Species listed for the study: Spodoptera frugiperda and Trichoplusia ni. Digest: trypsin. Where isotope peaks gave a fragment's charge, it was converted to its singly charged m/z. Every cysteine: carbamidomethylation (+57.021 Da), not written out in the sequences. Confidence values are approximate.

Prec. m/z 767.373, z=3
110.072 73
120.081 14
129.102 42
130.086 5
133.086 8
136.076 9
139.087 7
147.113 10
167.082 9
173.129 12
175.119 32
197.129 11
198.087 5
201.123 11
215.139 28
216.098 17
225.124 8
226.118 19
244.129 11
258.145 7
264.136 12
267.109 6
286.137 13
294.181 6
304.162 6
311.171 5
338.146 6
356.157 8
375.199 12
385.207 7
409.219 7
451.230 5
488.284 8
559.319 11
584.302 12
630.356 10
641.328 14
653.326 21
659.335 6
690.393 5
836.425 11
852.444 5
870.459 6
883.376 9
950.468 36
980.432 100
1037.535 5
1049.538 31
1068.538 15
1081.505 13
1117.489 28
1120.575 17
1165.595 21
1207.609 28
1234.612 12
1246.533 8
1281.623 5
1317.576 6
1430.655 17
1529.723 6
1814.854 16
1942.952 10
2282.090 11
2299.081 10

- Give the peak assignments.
  - y1, 175.119
- y2, 304.162
- y3, 451.230
- y3 2+, 226.118
- y5, 653.326
- y7, 883.376
- y8, 980.432
- y9, 1117.489
- y10, 1246.533
- y11, 1317.576
- y12, 1430.655
- y13, 1529.723
- y16, 1814.854
- y17, 1942.952
- b8, 870.459
- b2-H2O, 225.124
- b8-H2O, 852.444
- a2, 215.139
- internal DK, 244.129
- internal EH, 267.109
- internal GDI, 286.137
- internal AEH, 338.146
- internal GDIV, 385.207
- Imm-H, 110.072
- Imm-F, 120.081

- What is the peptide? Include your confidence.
  ELDKGDIVLAEHPDDTTFER
P(correct): 0.99